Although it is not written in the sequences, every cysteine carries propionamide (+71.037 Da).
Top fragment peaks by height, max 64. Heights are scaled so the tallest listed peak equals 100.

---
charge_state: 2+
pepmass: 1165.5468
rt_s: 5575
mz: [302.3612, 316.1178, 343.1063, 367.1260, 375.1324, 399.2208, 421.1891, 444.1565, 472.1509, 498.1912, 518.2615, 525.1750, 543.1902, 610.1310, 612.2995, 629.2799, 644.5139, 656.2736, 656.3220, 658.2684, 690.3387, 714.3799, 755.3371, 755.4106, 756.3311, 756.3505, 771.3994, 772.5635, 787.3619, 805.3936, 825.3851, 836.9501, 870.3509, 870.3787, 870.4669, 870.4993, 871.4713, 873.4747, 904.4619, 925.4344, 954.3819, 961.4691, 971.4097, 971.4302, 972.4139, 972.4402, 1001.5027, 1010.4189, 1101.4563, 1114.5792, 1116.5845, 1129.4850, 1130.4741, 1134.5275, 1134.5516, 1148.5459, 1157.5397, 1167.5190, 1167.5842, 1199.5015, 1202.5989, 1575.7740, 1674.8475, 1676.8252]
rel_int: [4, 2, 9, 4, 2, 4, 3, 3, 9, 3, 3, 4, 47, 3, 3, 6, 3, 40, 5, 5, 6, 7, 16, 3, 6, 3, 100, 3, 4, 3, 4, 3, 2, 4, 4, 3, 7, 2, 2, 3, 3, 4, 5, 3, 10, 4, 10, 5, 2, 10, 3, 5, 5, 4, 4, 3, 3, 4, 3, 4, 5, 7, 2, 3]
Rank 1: (-18.01)-EGCEAIVDTGTSLMVGPVDEVR, medium
Explained peaks:
mz,ion
771.3994,y7
543.1902,b5
656.2736,b6
755.3371,b7
1001.5027,y9
1114.5792,y10
343.1063,b3
472.1509,b4
714.3799,y6
1575.7740,y15
1010.4189,b10-H2O
1129.4850,b11
971.4097,b9
525.1750,b5-H2O
870.3787,b8
870.4669,y8
518.2615,y4
444.1565,a4
1674.8475,y16
375.1324,CEA internal

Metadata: Organism(s): Homo sapiens. The peptides result from digestion with trypsin. Data were collected on timsTOF Pro.